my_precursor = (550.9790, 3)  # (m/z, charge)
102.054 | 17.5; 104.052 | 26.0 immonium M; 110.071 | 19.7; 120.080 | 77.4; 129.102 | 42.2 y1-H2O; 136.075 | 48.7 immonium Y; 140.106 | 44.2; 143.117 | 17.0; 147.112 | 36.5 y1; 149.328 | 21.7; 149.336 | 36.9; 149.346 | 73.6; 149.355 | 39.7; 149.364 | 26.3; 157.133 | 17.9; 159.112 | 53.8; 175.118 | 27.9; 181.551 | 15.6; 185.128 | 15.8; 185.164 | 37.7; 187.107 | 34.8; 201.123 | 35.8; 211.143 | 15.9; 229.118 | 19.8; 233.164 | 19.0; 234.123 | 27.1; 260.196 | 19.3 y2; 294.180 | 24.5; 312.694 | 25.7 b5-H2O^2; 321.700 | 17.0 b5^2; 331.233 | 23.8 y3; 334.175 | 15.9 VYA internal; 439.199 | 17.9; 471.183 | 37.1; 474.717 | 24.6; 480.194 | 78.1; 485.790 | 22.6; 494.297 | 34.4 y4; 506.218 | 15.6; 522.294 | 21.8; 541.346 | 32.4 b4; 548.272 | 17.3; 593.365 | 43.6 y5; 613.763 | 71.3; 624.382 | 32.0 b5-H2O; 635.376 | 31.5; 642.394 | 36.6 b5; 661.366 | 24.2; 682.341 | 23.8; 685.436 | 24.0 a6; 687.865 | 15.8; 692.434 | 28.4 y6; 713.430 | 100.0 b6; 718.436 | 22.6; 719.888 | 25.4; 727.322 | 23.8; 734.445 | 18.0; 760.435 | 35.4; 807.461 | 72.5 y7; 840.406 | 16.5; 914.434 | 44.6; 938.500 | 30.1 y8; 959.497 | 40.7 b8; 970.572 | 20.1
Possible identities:
1. RK(+56.03)TVTAMDVVYALK, 0.90
Modifications: propionylation on K2
Elemental formula: C74H127N19O21S
Monoisotopic mass: 1649.9175 Da
Matched intensity: 35%
Bonds covered: 10 of 13
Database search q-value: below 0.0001
Protein match: Histone H4 (H4C1, P62805)
Observed mass: 1649.915 Da

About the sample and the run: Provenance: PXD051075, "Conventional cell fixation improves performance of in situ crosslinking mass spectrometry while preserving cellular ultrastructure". Organisms in this study: Escherichia coli and Homo sapiens. Conditions of this sample: strain: A549; material: cells; treatment: 4% formaldehyde fixation; dose: 1 mM labeling reagent; time: 30 min labeling; medium: Ham's F-12K with 10% FBS. Cleaved with trypsin. Instrument and fragmentation method: Orbitrap Eclipse, HCD.